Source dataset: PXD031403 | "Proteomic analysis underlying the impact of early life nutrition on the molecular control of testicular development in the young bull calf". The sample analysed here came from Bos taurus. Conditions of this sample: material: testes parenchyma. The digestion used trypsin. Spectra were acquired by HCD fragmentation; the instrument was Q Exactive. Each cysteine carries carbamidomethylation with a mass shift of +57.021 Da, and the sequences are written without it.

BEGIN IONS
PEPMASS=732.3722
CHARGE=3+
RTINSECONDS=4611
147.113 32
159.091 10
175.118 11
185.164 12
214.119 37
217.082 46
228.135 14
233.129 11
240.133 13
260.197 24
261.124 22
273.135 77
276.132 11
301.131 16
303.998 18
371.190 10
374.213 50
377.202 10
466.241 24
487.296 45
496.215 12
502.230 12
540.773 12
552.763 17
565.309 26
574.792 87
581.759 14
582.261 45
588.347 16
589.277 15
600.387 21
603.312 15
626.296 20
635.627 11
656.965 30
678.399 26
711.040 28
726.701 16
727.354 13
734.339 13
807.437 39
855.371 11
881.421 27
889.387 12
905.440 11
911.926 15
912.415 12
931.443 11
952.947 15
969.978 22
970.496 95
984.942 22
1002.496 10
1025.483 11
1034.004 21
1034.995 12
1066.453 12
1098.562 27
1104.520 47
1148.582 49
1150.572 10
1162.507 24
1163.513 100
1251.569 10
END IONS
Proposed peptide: KQEAAIM[+15.9949]DYNRDIEEILK (0.90)
Mods: oxidation on M7 | Formula: C94H155N25O33S | Explained intensity: 25% | Backbone bonds with an ion: 6 of 17 | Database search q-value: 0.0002 | Precursor neutral mass: 2194.095 Da | Order not shown by the fragments: E3-Y9, N10-E15
Assignments:
y1 147.113
y2 260.197
y9 2+ 565.309
y16 2+ 969.978
y17 2+ 1034.004
b15 2+ 911.926
y17-NH3 2+ 1025.483
b2-NH3 240.133
b10-H2O 1162.507
b10-NH3 1163.513
b10-H2O 2+ 581.759
b10-NH3 2+ 582.261
prec-CH4SO 3+ 711.040
prec-NH3 3+ 726.701
Looks chimeric with: YGFQYELVQYR (2+), giving y1 175.118, y3 466.241, b4 496.215, y6 807.437, y7 970.496, y8 1098.562